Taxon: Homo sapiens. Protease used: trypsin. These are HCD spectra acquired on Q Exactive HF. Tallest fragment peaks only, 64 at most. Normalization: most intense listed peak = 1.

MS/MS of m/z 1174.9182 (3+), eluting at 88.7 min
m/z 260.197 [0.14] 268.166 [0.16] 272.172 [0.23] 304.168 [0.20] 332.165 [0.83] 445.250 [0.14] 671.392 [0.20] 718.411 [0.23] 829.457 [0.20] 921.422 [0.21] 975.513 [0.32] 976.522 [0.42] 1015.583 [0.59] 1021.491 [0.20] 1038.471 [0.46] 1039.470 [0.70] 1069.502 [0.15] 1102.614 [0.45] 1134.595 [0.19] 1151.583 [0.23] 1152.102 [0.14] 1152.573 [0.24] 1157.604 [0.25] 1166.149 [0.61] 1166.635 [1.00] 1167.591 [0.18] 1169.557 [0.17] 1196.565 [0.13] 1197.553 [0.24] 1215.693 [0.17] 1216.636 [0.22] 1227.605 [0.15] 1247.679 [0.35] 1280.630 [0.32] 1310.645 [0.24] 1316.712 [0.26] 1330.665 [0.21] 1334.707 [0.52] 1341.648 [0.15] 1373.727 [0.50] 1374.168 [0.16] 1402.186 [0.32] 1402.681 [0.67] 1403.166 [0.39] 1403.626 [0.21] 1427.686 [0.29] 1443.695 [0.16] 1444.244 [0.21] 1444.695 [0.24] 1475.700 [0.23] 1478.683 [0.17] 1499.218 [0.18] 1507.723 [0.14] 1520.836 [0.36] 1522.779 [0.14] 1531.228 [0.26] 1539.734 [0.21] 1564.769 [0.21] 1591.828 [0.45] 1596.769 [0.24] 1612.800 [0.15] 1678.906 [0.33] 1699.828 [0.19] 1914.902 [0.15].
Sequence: M[+15.9949]ALIQM[+15.9949]GSVEEAVQALIDLHNHDLGENHHLR (90%)
Modifications: oxidation on M1 and oxidation on M6
Intensity explained: 25%
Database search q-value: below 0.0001
Protein match: Polypyrimidine tract-binding protein 1 (PTBP1, P26599)
Protein positions: 519-549
Precursor neutral mass: 3521.733 Da
Peaks accounted for: [(268.166, "b3-CH4SO"), (304.168, "a3"), (332.165, "b3"), (445.250, "b4"), (975.513, "y8"), (1151.583, "y20++"), (1227.605, "y10"), (1280.630, "y22++"), (1341.648, "y11"), (1402.186, "y25++"), (1402.681, "y25++ isotope"), (1475.700, "y26++"), (1478.683, "y12"), (1531.228, "y27-NH3++"), (1539.734, "y27++"), (1914.902, "b18-NH3")]